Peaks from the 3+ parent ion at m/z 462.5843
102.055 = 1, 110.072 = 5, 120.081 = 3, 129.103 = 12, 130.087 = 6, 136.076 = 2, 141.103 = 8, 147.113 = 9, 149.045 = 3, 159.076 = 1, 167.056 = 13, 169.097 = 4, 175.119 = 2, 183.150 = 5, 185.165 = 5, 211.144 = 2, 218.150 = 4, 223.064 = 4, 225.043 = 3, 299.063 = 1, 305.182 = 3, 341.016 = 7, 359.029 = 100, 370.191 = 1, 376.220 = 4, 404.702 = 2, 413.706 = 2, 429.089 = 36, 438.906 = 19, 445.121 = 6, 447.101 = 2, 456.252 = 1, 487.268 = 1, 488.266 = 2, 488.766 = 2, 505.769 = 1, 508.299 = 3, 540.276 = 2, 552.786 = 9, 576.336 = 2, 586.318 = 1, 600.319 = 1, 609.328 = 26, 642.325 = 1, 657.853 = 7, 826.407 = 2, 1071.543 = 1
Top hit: APLERQDSLASAK
P(correct): 0.99
Elemental formula: C58H100N18O21; Calculated monoisotopic mass: 1384.7310 Da; Precursor error: +0.0 ppm; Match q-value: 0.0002; From protein: Sorting nexin-33 (Snx33, Q4VAA7); Taxon: Mus musculus; Precursor neutral mass: 1384.731 Da
Annotation:
E immonium: 102.055
y1-H2O: 129.103
y1-NH3: 130.087
a2: 141.103
y1: 147.113
b2: 169.097
y2: 218.150
y3: 305.182
y4: 376.220
y12^3+: 438.906
y9^2+: 488.266
y9^2+ isotope: 488.766
b9^2+: 505.769
y10^2+: 552.786
y6: 576.336
y11-H2O^2+: 600.319
y11^2+: 609.328
y12^2+: 657.853

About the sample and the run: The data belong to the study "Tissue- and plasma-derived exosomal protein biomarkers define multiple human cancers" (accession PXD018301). Species listed for the study: Homo sapiens and Mus musculus. Conditions of this sample: strain: AsPC-1 (pancreatic cancer cell line); material: exosomes from cell culture supernatant; extract: sequential ultracentrifugation, tryptic digest. Proteins were digested with trypsin. The technique used to fragment the peptides was HCD.